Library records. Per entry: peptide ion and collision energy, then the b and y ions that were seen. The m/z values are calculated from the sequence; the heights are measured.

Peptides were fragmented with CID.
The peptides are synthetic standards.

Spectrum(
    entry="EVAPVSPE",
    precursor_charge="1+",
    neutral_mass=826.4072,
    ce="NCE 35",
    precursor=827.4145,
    mz_values=[245.113, 332.145, 496.277, 528.266, 583.309, 599.304, 680.361],
    intensity_values=[6, 13, 8, 100, 56, 29, 2],
    assignment=["y2", "y3", "b5", "y5", "b6", "y6", "b7"]
)

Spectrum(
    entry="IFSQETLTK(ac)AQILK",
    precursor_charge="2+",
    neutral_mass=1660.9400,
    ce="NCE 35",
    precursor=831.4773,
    mz_values=[260.197, 261.160, 348.192, 373.281, 476.250, 501.340, 529.334, 545.793, 572.377, 581.311, 593.856, 605.293, 645.340, 657.885, 701.882, 706.341, 742.482, 758.424, 774.935, 819.425, 843.530, 920.472, 956.614, 1057.662, 1090.578, 1161.615, 1186.704, 1289.674, 1314.763, 1401.795, 1402.758, 1515.842],
    intensity_values=[8, 5, 2, 23, 3, 42, 1, 2, 75, 3, 2, 14, 2, 8, 46, 14, 50, 13, 12, 28, 100, 6, 46, 68, 25, 30, 34, 23, 5, 19, 34, 23],
    assignment=["y2", "b2", "b3", "y3", "b4", "y4", "y9^2", "b9^2", "y5", "b10^2", "y10^2", "b5", "b11^2", "y11^2", "b12^2", "b6", "y6", "b13^2", "y13^2", "b7", "y7", "b8", "y8", "y9", "b9", "b10", "y10", "b11", "y11", "y12", "b12", "b13"]
)

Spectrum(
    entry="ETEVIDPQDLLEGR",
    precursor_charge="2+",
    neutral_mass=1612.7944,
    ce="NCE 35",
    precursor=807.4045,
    mz_values=[232.140, 360.140, 361.183, 459.209, 464.248, 474.267, 572.293, 587.351, 687.320, 692.359, 702.378, 912.431, 927.489, 1027.458, 1042.516, 1140.542, 1155.600, 1253.626, 1254.669, 1382.669, 1383.711],
    intensity_values=[2, 6, 7, 13, 2, 9, 16, 4, 13, 6, 4, 1, 64, 2, 100, 4, 39, 4, 9, 3, 3],
    assignment=["y2", "b3", "y3", "b4", "y8^2", "y4", "b5", "y5", "b6", "y12^2", "y6", "b8", "y8", "b9", "y9", "b10", "y10", "b11", "y11", "b12", "y12"]
)

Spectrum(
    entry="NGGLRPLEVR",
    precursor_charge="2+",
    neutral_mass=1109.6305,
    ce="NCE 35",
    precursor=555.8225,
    mz_values=[175.119, 229.093, 274.187, 403.230, 441.780, 470.290, 498.278, 516.314, 595.331, 613.367, 708.415, 837.458, 936.526],
    intensity_values=[7, 3, 67, 1, 1, 2, 8, 1, 1, 22, 4, 100, 11],
    assignment=["y1", "b3", "y2", "y3", "y7^2", "y8^2", "b5", "y4", "b6", "y5", "b7", "b8", "b9"]
)

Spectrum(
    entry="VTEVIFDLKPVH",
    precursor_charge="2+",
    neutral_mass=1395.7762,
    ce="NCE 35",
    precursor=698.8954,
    mz_values=[201.123, 330.166, 352.198, 428.240, 429.234, 480.293, 484.782, 534.316, 542.318, 571.826, 593.377, 598.837, 649.361, 689.387, 708.404, 804.414, 855.472, 917.498, 968.556, 1045.593, 1067.625, 1196.667, 1241.714],
    intensity_values=[2, 15, 32, 4, 25, 21, 2, 11, 20, 3, 38, 24, 25, 70, 14, 16, 100, 21, 63, 6, 8, 4, 17],
    assignment=["b2", "b3", "y3", "y7^2", "b4", "y4", "y8^2", "y9^2", "b5", "b10^2", "y5", "y10^2", "y11^2", "b6", "y6", "b7", "y7", "b8", "y8", "b9", "y9", "y10", "b11"]
)

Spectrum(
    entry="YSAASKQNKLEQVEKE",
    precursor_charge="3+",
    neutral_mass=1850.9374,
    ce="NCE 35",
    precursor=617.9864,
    mz_values=[251.103, 276.155, 304.656, 322.140, 393.177, 405.198, 425.706, 437.729, 480.209, 489.754, 501.777, 504.266, 546.296, 558.798, 608.304, 632.325, 674.846, 686.875, 724.381, 730.391, 736.362, 761.368, 765.910, 788.902, 801.428, 844.944, 850.405, 852.949, 874.452, 978.500, 1116.589],
    intensity_values=[7, 8, 9, 3, 3, 4, 1, 2, 2, 2, 3, 6, 13, 4, 2, 6, 3, 10, 13, 37, 4, 14, 21, 38, 100, 62, 7, 24, 13, 3, 1],
    assignment=["b2", "y2", "b6^2", "b3", "b4", "y3", "b8^2", "y7^2", "b5", "b9^2", "y8^2", "y4", "b10^2", "y9^2", "b6", "y5", "b12^2", "y11^2", "b13^2", "y12^2", "b7", "y6", "y13^2", "b14^2", "y14^2", "y15^2", "b8", "b15^2", "y7", "b9", "y9"]
)

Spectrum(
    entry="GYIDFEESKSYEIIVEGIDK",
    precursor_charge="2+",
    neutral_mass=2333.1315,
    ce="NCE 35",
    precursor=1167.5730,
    mz_values=[375.224, 432.245, 449.203, 561.288, 578.761, 596.271, 633.335, 660.356, 697.382, 724.814, 725.314, 740.898, 773.440, 781.357, 805.420, 837.898, 854.357, 869.941, 886.524, 887.433, 941.389, 943.475, 951.954, 980.465, 1000.989, 1015.567, 1037.007, 1057.531, 1069.484, 1094.520, 1139.062, 1156.516, 1178.630, 1265.662, 1319.579, 1393.757, 1448.622, 1480.789, 1561.706, 1609.832, 1674.790, 1738.875, 1773.858, 1885.943, 1902.901, 1959.922],
    intensity_values=[2, 24, 5, 24, 4, 7, 2, 47, 6, 5, 25, 6, 49, 20, 7, 11, 18, 5, 33, 17, 23, 75, 6, 10, 45, 38, 8, 35, 18, 13, 13, 13, 23, 100, 11, 32, 21, 63, 36, 30, 35, 23, 22, 8, 14, 5],
    assignment=["y3", "y4", "b4", "y5", "b10^2", "b5", "y11^2", "y6", "y12^2", "b12^2", "b6", "y13^2", "y7", "b13^2", "y14^2", "b14^2", "b7", "y15^2", "y8", "b15^2", "b8", "y16^2", "b16^2", "b17^2", "y17^2", "y9", "b18^2", "y18^2", "b9", "b19^2", "y19^2", "b10", "y10", "y11", "b11", "y12", "b12", "y13", "b13", "y14", "b14", "y15", "b15", "y16", "b16", "b17"]
)

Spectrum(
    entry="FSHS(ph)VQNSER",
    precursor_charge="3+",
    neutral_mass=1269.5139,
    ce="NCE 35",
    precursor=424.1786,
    mz_values=[175.119, 235.108, 253.122, 304.162, 317.151, 319.620, 366.685, 372.167, 383.650, 391.194, 440.671, 484.187, 505.237, 518.714, 539.165, 548.708, 562.230, 633.295, 638.233, 766.292],
    intensity_values=[6, 2, 4, 8, 7, 3, 8, 2, 24, 100, 6, 4, 57, 6, 2, 2, 10, 2, 2, 3],
    assignment=["y1", "b2", "y4^2", "y2", "y5^2", "b5^2", "y6^2", "b3", "b6^2", "y3", "b7^2", "b8^2", "y4", "y8^2", "b4", "b9^2", "y9^2", "y5", "b5", "b6"]
)